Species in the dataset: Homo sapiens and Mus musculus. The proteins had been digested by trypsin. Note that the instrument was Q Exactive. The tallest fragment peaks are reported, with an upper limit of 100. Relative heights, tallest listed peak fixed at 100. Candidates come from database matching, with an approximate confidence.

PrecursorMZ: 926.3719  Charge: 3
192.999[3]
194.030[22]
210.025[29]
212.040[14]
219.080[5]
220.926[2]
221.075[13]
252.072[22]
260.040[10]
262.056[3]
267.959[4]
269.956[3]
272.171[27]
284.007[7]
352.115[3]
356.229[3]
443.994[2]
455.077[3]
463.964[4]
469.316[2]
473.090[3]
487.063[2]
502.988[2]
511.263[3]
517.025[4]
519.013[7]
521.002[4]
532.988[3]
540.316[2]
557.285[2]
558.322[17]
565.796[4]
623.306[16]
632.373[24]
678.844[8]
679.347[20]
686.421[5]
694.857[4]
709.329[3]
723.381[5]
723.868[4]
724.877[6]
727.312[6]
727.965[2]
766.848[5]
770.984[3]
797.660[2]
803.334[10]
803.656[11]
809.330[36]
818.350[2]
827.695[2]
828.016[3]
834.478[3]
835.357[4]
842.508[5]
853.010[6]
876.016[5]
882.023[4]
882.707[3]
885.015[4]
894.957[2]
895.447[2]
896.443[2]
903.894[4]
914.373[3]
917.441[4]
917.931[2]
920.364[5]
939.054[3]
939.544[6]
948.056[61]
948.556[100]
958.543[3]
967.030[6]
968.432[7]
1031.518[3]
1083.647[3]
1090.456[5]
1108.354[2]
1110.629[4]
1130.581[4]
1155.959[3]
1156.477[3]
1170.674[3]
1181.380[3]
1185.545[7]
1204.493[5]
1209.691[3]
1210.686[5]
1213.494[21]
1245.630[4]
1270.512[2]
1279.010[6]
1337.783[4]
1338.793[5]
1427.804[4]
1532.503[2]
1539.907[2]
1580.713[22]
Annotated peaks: y_2 +SD 221.075 | y_3 +M 352.115 | y_9 1108.354 | y_13 1532.503 | b_10 1031.518 | b_11 +V 1130.581 | b_11++ 565.796 | b_12 +N[+0.9840] 1245.630 | b_12++ 623.306 | b_14++ +GD 709.329 | b_15++ +D 766.848 | b_17++ +HH 903.894 | b_18++ +E 968.432 | b_20++ +ED 1090.456 | b_21++ +M 1155.959 | b_22++ +D 1213.494 | b_23++ +M 1279.010 | b_11-NH3++ 557.285 | b_22-H2O++ 1204.493 | b_23-NH3++ 1270.512 | parent-H2O+++ 920.364
Top hit: GTGDSLRESKVN[+0.9840]GDDHHEEDMDMSD
Confidence: confident, 99%
PTMs: deamidation on N12
Formula: C107H165N33O50S2
Monoisotopic mass: 2776.0824 Da
Precursor error: +4.1 ppm
Bond coverage: 12 of 24
Source protein: Serine/arginine-rich splicing factor 11 (SRSF11, Q05519)
Protein's organism: Homo sapiens
Observed mass: 2776.094 Da
Residues the ladder does not order: G1-K10, G13-D14, E19-D20, S24-D25